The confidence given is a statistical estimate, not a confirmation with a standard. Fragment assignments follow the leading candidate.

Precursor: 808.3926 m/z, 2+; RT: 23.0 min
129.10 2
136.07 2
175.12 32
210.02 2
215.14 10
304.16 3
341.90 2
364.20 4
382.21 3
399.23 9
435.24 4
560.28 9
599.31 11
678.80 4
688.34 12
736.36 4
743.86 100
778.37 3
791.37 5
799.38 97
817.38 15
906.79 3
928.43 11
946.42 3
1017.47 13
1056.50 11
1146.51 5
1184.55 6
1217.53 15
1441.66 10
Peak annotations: 175.12 = y1 +R; 304.16 = y2 +E; 560.28 = y4 +QQ; 688.34 = y5 +Q; 817.38 = y6 +Q(deam); 946.42 = y7 +E; 1017.47 = y8 +A; 1146.51 = y9 +E; 1217.53 = y10 +A; 743.86 = y12++ +IR; 399.23 = b3 +EIR; 599.31 = b5 +AE; 928.43 = b8 +AEQ(deam); 1056.50 = b9 +Q; 1184.55 = b10 +Q; 1441.66 = b12 +QE; 678.80 = y11-NH3++; 382.21 = b3-NH3; 215.14 = a2
Peptide matches: {"EIRAEAEQ(deam)QQQER": 0.98}
PTMs: deamidation on Q8
Formula: C64H106N22O27
Monoisotopic mass: 1614.7598 Da
Error: +6.7 ppm
Intensity explained: 68%
Cleavages seen: 11 of 12
From protein: Phakinin (BFSP2, Q13515)
Location: 376-388
Precursor neutral mass: 1614.771 Da
Order taken from the database: I2-R3

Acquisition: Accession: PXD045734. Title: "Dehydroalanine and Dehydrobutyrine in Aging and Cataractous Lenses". Taxonomy: Homo sapiens. The sample: material: lens fiber cells; extract: urea-insoluble fraction; lens region: cortex. The peptides result from digestion with trypsin. MS/MS on Q Exactive, fragmentation by HCD.